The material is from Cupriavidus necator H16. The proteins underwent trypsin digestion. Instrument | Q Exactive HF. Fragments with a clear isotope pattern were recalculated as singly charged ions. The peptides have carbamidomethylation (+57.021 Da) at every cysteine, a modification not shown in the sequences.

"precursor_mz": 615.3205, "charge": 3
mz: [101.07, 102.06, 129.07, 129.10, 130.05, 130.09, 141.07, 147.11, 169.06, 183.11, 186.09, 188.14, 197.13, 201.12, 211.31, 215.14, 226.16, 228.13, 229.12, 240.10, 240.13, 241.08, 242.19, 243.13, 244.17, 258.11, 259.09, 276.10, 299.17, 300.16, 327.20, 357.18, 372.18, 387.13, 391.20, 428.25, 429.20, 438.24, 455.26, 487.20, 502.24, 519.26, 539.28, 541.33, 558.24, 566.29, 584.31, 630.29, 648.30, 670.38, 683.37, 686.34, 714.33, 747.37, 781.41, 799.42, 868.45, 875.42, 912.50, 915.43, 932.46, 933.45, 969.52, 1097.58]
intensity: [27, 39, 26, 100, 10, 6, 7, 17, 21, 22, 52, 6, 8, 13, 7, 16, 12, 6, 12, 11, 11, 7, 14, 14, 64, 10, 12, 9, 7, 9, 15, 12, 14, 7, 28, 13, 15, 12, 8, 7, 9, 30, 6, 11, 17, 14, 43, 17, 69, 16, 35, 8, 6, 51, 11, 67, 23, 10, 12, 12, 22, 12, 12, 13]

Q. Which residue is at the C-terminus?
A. K, that is, lysine.

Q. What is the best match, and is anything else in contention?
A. LKADLEEIGQVEQM[Oxidation]PK (99%)

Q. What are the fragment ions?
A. y1 147.11 | y2 244.17 | y3 391.20 | y4 519.26 | y5 648.30 | y6 747.37 | y7 875.42 | y8 932.46 | b2 242.19 | b4 428.25 | b5 541.33 | b6 670.38 | b7 799.42 | b8 912.50 | b9 969.52 | b10 1097.58 | y1-H2O 129.10 | y1-NH3 130.09 | y2-H2O 226.16 | y3-CH4SO 327.20 | y4-CH4SO 455.26 | y4-NH3 502.24 | y5-CH4SO 584.31 | y5-H2O 630.29 | y6-CH4SO 683.37 | y8-CH4SO 868.45 | y8-NH3 915.43 | b7-H2O 781.41 | int(GQ) 186.09 | int(DL-CO) 201.12 | int(LE-CO) 215.14 | int(QV) 228.13 | int(DL) 229.12 | int(EQ-H2O) 240.10 | int(EE-H2O) 241.08 | int(LE) 243.13 | int(EQ) 258.11 | int(EE) 259.09 | int(QM[Oxidation]) 276.10 | int(IGQ) 299.17 | int(ADL) 300.16 | int(QVE) 357.18 | int(ADLE) 429.20 | int(DLEE) 487.20 | Imm-Q 101.07 | Imm-E 102.06